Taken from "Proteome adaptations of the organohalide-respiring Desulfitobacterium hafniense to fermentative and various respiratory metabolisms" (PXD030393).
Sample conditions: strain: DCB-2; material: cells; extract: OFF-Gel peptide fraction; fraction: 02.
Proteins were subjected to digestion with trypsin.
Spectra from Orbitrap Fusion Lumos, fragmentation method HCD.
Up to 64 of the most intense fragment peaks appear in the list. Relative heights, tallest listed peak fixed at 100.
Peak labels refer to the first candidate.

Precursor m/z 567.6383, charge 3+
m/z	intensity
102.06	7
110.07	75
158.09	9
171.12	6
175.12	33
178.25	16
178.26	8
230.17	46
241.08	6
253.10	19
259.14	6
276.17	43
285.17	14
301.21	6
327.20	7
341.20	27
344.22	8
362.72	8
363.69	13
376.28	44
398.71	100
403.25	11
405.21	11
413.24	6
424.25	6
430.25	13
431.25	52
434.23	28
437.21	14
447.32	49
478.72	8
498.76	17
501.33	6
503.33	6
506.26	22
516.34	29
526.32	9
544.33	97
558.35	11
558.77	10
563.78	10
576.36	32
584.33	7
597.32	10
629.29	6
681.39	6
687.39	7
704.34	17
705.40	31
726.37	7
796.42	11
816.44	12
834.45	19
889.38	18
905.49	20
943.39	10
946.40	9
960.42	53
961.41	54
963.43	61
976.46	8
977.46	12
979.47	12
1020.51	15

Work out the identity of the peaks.
398.71 (b5(2+)), 544.33 (b3), 110.07 (immonium H), 431.25 (b2), 447.32 (y2), 230.17 (intact tag), 376.28 (y1), 576.36 (y3), 705.40 (y4), 516.34 (a3), 434.23 (b6(2+)), 341.20 (b4(2+)), 905.49 (y6), 253.10 (HD internal), 834.45 (y5), 498.76 (b7(2+)), 1020.51 (y7), 816.44 (y5-18), 979.47 (b7-17), 403.25 (a2), 796.42 (b5), 558.35 (y3-18), 526.32 (b3-18), 344.22 (b1), 687.39 (y4-18), 102.06 (immonium E), 681.39 (b4), 413.24 (b2-18)

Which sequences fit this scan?
(+229.16)-NSIHDAEEEAK(+229.16)
Posterior probability: 0.99

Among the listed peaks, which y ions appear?
y1, y2, y3, y4, y5, y6 and y7.

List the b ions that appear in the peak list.
b1, b2, b3, b4, b5, b6 and b7.